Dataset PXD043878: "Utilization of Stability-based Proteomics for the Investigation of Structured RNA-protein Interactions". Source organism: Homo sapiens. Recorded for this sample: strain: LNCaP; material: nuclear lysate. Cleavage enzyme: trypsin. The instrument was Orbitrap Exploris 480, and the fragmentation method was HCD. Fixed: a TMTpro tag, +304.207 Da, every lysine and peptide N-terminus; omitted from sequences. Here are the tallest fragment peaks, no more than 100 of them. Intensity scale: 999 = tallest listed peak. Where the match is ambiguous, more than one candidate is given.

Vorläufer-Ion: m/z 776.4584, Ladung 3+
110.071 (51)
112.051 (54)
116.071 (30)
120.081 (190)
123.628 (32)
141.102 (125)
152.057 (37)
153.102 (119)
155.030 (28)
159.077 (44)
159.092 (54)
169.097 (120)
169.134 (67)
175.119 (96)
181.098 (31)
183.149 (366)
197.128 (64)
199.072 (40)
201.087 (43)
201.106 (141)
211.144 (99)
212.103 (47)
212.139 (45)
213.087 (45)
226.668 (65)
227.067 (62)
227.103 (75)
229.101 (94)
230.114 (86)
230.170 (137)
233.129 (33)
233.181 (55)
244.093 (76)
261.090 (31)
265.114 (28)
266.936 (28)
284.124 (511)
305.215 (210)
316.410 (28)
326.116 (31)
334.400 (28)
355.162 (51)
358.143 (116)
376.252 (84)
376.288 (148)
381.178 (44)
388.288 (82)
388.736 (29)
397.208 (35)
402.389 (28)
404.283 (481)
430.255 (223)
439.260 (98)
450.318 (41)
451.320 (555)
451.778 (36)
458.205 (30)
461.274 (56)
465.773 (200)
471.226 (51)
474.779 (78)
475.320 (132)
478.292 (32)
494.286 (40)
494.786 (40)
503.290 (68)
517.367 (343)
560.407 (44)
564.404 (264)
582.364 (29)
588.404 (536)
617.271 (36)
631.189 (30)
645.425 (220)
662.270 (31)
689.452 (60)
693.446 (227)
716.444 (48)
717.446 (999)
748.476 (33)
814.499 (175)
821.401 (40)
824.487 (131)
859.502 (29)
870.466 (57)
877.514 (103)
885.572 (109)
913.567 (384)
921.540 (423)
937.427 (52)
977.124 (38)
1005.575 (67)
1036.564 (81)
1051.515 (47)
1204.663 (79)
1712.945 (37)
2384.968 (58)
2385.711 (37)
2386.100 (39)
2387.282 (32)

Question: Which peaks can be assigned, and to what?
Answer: 451.320 [y(1)]; 564.404 [y(2)]; 693.446 [y(3)]; 824.487 [y(4)]; 921.540 [y(5)]; 461.274 [y(5)²⁺]; 1036.564 [y(6)]; 1204.663 [y(8)]; 404.283 [b(1)]; 517.367 [b(2)]; 588.404 [b(3)]; 717.446 [b(4)]; 814.499 [b(5)]; 913.567 [b(6)]; 376.288 [a(1)]; 560.407 [a(3)]; 689.452 [a(4)]; 885.572 [a(6)]; 141.102 [internal PA-CO]; 169.097 [internal PA]; 169.134 [internal PV-CO]; 183.149 [internal PL-CO]; 197.128 [internal PV]; 201.087 [internal AE]; 201.106 [internal PM-CO]; 211.144 [internal PL]; 213.087 [internal DP]; 227.103 [internal EP]; 229.101 [internal PM]; 261.090 [internal ME]; 284.124 [internal PAD]; 358.143 [internal PME]; 381.178 [internal PADP]; 397.208 [internal AEPV]; 471.226 [internal PMEL]; 305.215 [intact tag]

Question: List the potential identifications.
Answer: VLAEPVPLPADPMELK, probability 0.99

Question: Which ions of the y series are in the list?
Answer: y1, y2, y3, y4, y5, y6 and y8.

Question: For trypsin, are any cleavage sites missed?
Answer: No.

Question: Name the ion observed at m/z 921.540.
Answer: Peak m/z 921.540 -> y(5): the last 5 residues (PMELK), charge 1+.